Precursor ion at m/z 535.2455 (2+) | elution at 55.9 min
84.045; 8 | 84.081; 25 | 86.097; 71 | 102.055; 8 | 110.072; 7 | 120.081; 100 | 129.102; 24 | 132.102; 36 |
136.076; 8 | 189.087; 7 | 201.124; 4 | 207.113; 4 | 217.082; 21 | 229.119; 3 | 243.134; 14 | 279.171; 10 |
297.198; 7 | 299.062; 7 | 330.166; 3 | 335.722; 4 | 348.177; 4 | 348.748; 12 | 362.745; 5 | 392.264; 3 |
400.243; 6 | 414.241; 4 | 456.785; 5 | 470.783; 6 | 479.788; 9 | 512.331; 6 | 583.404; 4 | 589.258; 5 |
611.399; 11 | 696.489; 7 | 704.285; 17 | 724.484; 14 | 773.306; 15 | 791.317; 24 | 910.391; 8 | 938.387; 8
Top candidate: RESSEDSFL
Confidence: high
Competing matches: none found
Modified residues: none | Chemical formula: C44H68N12O19 | Calculated mass: 1068.4724 Da | Protein match: Afadin (AFDN, P55196) | Residues: 608-616 | Protein's organism: Homo sapiens | Observed mass: 1068.476 Da
Peak assignments:
84.045  immonium E-H2O
86.097  immonium L/I
102.055  immonium E
120.081  immonium F
132.102  y1
189.087  int. ES-CO
217.082  int. ES
279.171  y2
589.258  b5
704.285  b6
773.306  b7-H2O
791.317  b7
910.391  a8
938.387  b8

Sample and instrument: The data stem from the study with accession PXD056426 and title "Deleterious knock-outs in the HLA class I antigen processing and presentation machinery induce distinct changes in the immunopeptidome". The sample derives from Homo sapiens. Sample details: strain: HAP1; material: cultured cells; extract: HLA class I immunopeptides (W6/32 immunoprecipitation). Digestion protocol: none (no protease). Spectra were recorded on Q Exactive HF using HCD fragmentation.